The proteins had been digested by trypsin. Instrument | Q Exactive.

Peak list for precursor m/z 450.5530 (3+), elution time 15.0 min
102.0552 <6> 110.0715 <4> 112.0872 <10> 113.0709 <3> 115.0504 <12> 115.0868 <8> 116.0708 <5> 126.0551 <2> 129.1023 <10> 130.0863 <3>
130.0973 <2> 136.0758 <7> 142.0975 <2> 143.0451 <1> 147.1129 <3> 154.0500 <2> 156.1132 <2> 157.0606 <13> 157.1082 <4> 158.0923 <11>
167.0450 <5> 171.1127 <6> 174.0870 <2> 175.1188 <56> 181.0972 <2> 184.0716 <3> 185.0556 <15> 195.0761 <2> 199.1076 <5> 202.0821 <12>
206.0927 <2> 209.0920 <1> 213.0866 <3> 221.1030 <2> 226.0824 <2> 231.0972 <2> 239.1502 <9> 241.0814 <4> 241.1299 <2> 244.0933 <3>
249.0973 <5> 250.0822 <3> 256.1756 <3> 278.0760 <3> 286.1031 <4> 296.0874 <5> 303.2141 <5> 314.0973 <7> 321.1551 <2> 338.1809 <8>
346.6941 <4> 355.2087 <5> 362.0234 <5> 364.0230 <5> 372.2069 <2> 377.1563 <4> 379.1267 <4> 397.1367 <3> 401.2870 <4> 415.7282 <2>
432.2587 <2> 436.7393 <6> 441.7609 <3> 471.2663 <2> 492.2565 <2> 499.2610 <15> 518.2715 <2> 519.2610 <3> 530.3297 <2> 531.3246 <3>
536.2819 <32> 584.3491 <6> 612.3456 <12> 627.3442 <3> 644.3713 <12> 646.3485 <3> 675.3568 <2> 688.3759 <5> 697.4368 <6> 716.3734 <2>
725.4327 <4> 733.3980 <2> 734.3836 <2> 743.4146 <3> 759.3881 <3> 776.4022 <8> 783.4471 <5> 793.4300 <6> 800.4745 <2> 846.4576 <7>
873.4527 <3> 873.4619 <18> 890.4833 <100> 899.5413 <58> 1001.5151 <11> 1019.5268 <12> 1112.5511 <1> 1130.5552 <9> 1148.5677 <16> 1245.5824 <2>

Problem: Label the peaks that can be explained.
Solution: [(890.4833, "y7+"), (175.1188, "y1+"), (536.2819, "y4+"), (873.4619, "y7-NH3+"), (1148.5677, "y9+"), (185.0556, "b2-NH3+"), (202.0821, "b2+"), (1019.5268, "y8+"), (158.0923, "y1-NH3+"), (1001.5151, "y8-H2O+"), (112.0872, "imm R-NH3"), (1130.5552, "y9-H2O+"), (338.1809, "y2+"), (776.4022, "y6-NH3+"), (314.0973, "b3-NH3+"), (136.0758, "imm Y"), (102.0552, "imm E"), (793.4300, "y6+"), (436.7393, "y7-H2O++"), (171.1127, "internal-PT-CO"), (355.2087, "internal-PTR"), (199.1076, "internal-PT"), (157.1082, "y1-H2O+"), (346.6941, "y5++"), (184.0716, "b2-H2O+"), (244.0933, "internal-NE"), (519.2610, "y4-NH3+"), (518.2715, "y4-H2O+"), (181.0972, "internal-PT-H2O"), (675.3568, "y5-NH3+"), (716.3734, "internal-PTRPTY"), (174.0870, "a2+"), (321.1551, "y2-NH3+"), (1245.5824, "y10-NH3+"), (226.0824, "internal-NE-H2O")]

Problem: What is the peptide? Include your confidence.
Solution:
  SNEEPTRPTYR (99%)
Another precursor seems to contribute: VRNEIIR/2 at m/z 450.27, with b2+ 256.1756, y3+ 401.2870, b4+ 499.2610, y4+ 530.3297, b5+ 612.3456, y5+ 644.3713, b6+ 725.4327, y6+ 800.4745